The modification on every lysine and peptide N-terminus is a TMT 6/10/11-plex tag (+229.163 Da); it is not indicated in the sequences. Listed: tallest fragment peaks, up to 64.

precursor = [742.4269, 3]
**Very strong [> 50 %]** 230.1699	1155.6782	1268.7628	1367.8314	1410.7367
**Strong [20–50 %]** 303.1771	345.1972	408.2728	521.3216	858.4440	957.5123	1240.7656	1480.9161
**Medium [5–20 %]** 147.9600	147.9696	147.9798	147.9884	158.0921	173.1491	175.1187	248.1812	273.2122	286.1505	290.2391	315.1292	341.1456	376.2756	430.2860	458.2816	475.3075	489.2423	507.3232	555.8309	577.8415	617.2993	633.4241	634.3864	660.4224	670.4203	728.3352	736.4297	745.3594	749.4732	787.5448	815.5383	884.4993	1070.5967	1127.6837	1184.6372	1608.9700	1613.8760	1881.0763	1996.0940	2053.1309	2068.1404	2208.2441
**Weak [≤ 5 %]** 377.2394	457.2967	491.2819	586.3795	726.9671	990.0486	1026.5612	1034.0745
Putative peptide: DLKPENIVLQQGEQR
Posterior probability: 0.99
Next best: nothing close
Mods: only the fixed ones
Calculated mass: 2224.2581 Da
Mass error: +0.3 ppm
Taxon: Canis lupus
Neutral mass: 2224.259 Da
Order not shown by the fragments: P4-E5, G12-E13
What each peak is: 158.0921 y1-NH3; 175.1187 y1; 230.1699 cleaved tag; 286.1505 y2-NH3; 303.1771 y2; 315.1292 int. QGE; 341.1456 int. PEN; 345.1972 b1; 408.2728 b3(2+); 430.2860 a2; 458.2816 b2; 489.2423 y4; 521.3216 b5(2+); 617.2993 y5; 728.3352 y6-NH3; 736.4297 parent-H2O(3+); 745.3594 y6; 787.5448 a3; 815.5383 b3; 858.4440 y7; 884.4993 y13(2+); 957.5123 y8; 1070.5967 y9; 1127.6837 a6; 1155.6782 b6; 1184.6372 y10; 1240.7656 a7; 1268.7628 b7; 1367.8314 b8; 1410.7367 y12; 1480.9161 b9; 1608.9700 b10; 1881.0763 y14

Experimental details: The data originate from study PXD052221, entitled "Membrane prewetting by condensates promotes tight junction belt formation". The analysed material came from Canis lupus familiaris. Sample conditions: strain: MDCK-II. Proteolysis was carried out with trypsin. MS used: Orbitrap Fusion Lumos.